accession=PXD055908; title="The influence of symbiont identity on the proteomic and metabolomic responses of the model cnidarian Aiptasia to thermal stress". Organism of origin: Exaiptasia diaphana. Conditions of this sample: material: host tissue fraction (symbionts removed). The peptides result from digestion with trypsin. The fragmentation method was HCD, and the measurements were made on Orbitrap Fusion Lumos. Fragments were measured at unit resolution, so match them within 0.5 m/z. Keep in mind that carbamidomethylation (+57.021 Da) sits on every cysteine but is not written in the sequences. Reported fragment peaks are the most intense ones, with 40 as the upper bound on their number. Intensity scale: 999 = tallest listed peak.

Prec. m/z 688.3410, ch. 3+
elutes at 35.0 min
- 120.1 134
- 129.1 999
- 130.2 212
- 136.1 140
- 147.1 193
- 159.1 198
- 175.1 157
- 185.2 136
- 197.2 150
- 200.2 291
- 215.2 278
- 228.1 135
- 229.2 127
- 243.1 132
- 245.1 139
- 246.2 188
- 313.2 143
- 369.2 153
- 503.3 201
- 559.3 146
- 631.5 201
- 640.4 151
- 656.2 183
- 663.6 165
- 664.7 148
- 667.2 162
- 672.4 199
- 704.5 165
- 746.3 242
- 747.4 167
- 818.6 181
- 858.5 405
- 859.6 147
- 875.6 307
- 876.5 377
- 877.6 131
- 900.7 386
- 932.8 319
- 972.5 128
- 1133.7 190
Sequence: AKLDEVQSDLDM[+15.9949]AQKEAR
Posterior probability: 99%
PTMs: oxidation on M12 | Chemical formula: C84H143N25O33S | Calculated mass: 2062.0001 Da | Precursor mass error: +0.5 ppm | Intensity explained: 35% | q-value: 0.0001 | Precursor neutral mass: 2062.001 Da
Marked peaks:
- 120.1 134 "?"
- 129.1 999 "?"
- 130.2 212 "?"
- 136.1 140 "?"
- 147.1 193 "?"
- 159.1 198 "?"
- 175.1 157 "y1"
- 185.2 136 "?"
- 197.2 150 "?"
- 200.2 291 "b2"
- 215.2 278 "?"
- 228.1 135 "y2-H2O"
- 229.2 127 "?"
- 243.1 132 "?"
- 245.1 139 "?"
- 246.2 188 "y2"
- 313.2 143 "b3"
- 369.2 153 "?"
- 503.3 201 "y4"
- 559.3 146 "?"
- 631.5 201 "y5 or y11-H2O^2"
- 640.4 151 "y11^2"
- 656.2 183 "?"
- 663.6 165 "?"
- 664.7 148 "?"
- 667.2 162 "?"
- 672.4 199 "b12-H2O^2"
- 704.5 165 "y12^2"
- 746.3 242 "?"
- 747.4 167 "?"
- 818.6 181 "y14^2"
- 858.5 405 "?"
- 859.6 147 "?"
- 875.6 307 "y15^2"
- 876.5 377 "?"
- 877.6 131 "?"
- 900.7 386 "b16-H2O^2"
- 932.8 319 "y16^2"
- 972.5 128 "?"
- 1133.7 190 "?"